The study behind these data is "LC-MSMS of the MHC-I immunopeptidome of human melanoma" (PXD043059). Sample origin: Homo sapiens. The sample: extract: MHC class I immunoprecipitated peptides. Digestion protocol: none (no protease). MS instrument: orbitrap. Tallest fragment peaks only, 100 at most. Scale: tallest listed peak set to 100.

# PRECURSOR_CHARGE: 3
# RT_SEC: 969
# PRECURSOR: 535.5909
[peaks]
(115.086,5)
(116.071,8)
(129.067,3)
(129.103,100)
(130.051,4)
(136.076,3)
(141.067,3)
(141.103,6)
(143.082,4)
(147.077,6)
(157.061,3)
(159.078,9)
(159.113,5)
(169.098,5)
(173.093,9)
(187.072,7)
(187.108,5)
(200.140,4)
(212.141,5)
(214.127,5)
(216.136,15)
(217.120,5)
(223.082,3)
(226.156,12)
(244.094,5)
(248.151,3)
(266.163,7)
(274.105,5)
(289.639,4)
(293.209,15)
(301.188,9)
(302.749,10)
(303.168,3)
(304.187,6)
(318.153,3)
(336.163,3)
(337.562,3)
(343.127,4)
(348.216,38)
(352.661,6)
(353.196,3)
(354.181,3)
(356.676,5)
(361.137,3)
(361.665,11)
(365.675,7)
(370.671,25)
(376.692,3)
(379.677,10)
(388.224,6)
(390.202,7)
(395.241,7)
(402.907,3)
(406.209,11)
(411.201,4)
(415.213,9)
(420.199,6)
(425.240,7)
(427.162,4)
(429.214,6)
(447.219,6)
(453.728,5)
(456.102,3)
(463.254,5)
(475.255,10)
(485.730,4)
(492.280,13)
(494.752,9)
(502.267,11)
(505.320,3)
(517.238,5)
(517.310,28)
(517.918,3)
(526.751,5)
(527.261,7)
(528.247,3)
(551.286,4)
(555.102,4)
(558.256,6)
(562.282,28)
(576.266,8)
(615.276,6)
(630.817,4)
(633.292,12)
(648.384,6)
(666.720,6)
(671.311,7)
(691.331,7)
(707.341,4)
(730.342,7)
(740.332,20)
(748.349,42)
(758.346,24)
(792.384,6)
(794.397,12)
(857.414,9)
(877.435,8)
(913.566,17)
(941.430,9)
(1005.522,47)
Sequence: HKSSSSGSVGESSSKGP - confident, 99%
Monoisotopic mass: 1603.7438 Da; Precursor mass error: +4.4 ppm; Explained intensity: 32%; Bond coverage: 13 of 16; From protein: Keratin, type I cytoskeletal 10 (KRT10, P13645); Order not shown by the fragments: H1-K2, S6-G7
Fragment ions:
116.071 → y1
173.093 → y2
248.151 → b2-H2O
266.163 → b2
274.105 → int GES
301.188 → y3
303.168 → int KSS
336.163 → b7^2
353.196 → b3
361.137 → int GESS
365.675 → y8-H2O^2
370.671 → b8-H2O^2
379.677 → b8^2
388.224 → y4
390.202 → int KSSS
415.213 → y9-H2O^2
420.199 → b9-H2O^2
429.214 → b9^2
475.255 → y5
527.261 → b5
562.282 → y6
671.311 → b7
691.331 → y7
730.342 → y8-H2O
740.332 → b8-H2O
748.349 → y8
758.346 → b8
857.414 → b9